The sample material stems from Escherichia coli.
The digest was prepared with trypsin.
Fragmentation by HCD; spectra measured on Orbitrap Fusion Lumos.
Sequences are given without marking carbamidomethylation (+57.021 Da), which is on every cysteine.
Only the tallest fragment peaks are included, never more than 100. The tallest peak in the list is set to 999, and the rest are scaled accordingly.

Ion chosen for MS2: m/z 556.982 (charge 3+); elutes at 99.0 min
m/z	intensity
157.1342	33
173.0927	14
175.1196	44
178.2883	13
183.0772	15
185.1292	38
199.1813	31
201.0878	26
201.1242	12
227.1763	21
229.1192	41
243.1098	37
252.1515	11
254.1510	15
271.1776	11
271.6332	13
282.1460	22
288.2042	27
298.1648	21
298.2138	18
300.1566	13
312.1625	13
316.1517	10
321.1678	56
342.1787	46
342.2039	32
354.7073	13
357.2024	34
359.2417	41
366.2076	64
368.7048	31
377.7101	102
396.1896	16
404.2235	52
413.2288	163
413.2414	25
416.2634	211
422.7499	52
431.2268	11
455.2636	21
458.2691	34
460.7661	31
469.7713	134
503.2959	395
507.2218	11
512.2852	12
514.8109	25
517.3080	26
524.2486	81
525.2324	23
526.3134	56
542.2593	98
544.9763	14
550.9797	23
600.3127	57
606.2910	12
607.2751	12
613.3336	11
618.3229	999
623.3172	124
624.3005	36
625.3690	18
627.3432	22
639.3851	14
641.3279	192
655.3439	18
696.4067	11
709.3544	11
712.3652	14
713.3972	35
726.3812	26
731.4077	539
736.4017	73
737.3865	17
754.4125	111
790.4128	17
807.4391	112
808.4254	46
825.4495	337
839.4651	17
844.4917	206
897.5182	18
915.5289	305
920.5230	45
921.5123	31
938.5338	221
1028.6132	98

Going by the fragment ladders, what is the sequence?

The precursor, m/z 556.982 with charge state 3+, has neutral mass 1667.924 Da.

Start at 19.018 (water plus a proton) and follow the y series from the C-terminus:
y1 175.1196: +156.1018 = R
y2 288.2042: +113.0846 = L/I
y3 359.2417: +71.0375 = A
y4 416.2634: +57.0217 = G
y5 503.2959: +87.0325 = S
y6 618.3229: +115.0270 = D
y7 731.4077: +113.0848 = L/I
y8 844.4917: +113.0840 = L/I
y9 915.5289: +71.0372 = A
y10 1028.6132: +113.0843 = L/I
The gap from the last y ion to the whole peptide (MH+) is 640.32, which corresponds to a gap (residues unknown)

b ladder as read from the N-terminus, with a proton (1.007) as the base:
b2 201.0878: +200.0805 = possibly A + E
b3 300.1566: +99.0688 = V
b5 542.2593: +242.1027 = possibly N + Q
b6 641.3279: +99.0686 = V
b7 754.4125: +113.0846 = L/I
b8 825.4495: +71.0370 = A
b9 938.5338: +113.0843 = L/I

From these steps alone: {200.0805}V{242.1027}VLALLDSGALR. L = Leu or Ile.

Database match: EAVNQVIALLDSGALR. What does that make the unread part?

The gap of 200.0805 is EA, calculated 200.080.
The gap of 242.1027 is NQ, calculated 242.102.
Its calculated mass is 1667.921 Da, and the precursor gives 1667.924.

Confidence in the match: 99%
Fragment annotation: 157.13 = int(IA-CO); 173.09 = a2; 175.12 = y1; 183.08 = b2-H2O; 185.13 = int(IA); 199.18 = int(LL-CO); 201.09 = b2; 201.12 = int(LD-CO); 227.18 = int(LL); 229.12 = int(LD); 243.11 = int(NQ); 252.15 = y5++; 271.18 = y2-NH3; 282.15 = b3-H2O; 288.20 = y2; 298.21 = int(IAL); 300.16 = b3; 316.15 = int(LDS); 342.18 = int(VNQ); 342.20 = int(LLD); 357.20 = y7-H2O++; 359.24 = y3; 366.21 = y7++; 396.19 = b4-H2O; 413.24 = int(ALLD); 416.26 = y4; 422.75 = y8++; 455.26 = int(NQVI); 458.27 = y9++; 503.30 = y5; 514.81 = y10++; 524.25 = b5-H2O; 525.23 = b5-NH3; 542.26 = b5; 550.98 = prec-H2O+++; 600.31 = y6-H2O; 613.33 = a6; 618.32 = y6; 623.32 = b6-H2O; 624.30 = b6-NH3; 641.33 = b6; 713.40 = y7-H2O; 731.41 = y7; 736.40 = b7-H2O; 737.39 = b7-NH3; 754.41 = b7; 807.44 = b8-H2O; 808.43 = b8-NH3; 825.45 = b8; 844.49 = y8; 897.52 = y9-H2O; 915.53 = y9; 920.52 = b9-H2O; 921.51 = b9-NH3; 938.53 = b9; 1028.61 = y10